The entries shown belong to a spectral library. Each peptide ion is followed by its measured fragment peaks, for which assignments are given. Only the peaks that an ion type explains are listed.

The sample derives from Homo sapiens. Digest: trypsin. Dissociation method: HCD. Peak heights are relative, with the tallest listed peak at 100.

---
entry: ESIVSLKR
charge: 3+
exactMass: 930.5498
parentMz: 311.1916
masses: [158.09,159.11,173.13,175.12,183.11,185.17,187.11,199.07,201.12,208.65,213.16,252.17,285.20,286.19,292.70,301.70,303.22,358.25,399.27,416.30,485.32,486.31,503.33,584.39,585.38,602.40]
heights: [3,7,57,38,1,18,6,6,8,4,3,50,2,5,7,35,41,3,2,31,4,5,100,2,2,29]
annotation: ["y1-NH3","int(VS-CO)","int(SI-CO)","y1","int(SI-H2O)","int(IV-CO)","int(VS)","b2-H2O","int(SI)","y3^2+","int(IV)","y4^2+","y2-H2O","y2-NH3","y5-H2O^2+","y5^2+","y2","y6^2+","y3-NH3","y3","y4-H2O","y4-NH3","y4","y5-H2O","y5-NH3","y5"]
Match probability: 0.99

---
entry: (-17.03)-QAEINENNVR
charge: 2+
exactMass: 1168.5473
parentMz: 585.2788
masses: [86.10,102.06,155.08,175.12,183.08,216.10,228.13,244.09,274.19,284.12,312.12,388.23,397.21,425.20,502.27,631.32,728.33,745.36,858.45]
heights: [100,17,7,24,11,7,11,6,9,6,23,8,12,6,23,36,15,86,8]
annotation: ["Imm-L/I","Imm-E","a2","y1","b2","int(NE-CO)","int(IN)","int(NE)","y2","a3","b3","y3","a4","b4","y4","y5","y6-NH3","y6","y7"]
Match probability: 0.99

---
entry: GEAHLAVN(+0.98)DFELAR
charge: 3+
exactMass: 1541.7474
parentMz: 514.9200
masses: [102.06,110.07,120.08,175.12,209.10,231.06,246.16,249.12,277.12,318.18,322.19,359.24,395.17,470.27,480.26,488.28,508.25,551.30,579.29,635.35,678.36,750.38,865.40,908.41]
heights: [17,15,100,38,9,15,23,12,12,8,8,68,13,11,10,65,20,9,47,51,25,13,22,18]
annotation: ["Imm-E","Imm-H","Imm-F","y1","int(AH)","int(N(+0.98)D)","y2","int(FE-CO)","int(FE)","y5^2+","int(AHL)","y3","b4","y4-H2O","a5","y4","b5","a6","b6","y5","b7","y6","y7","b9"]
Match probability: 0.99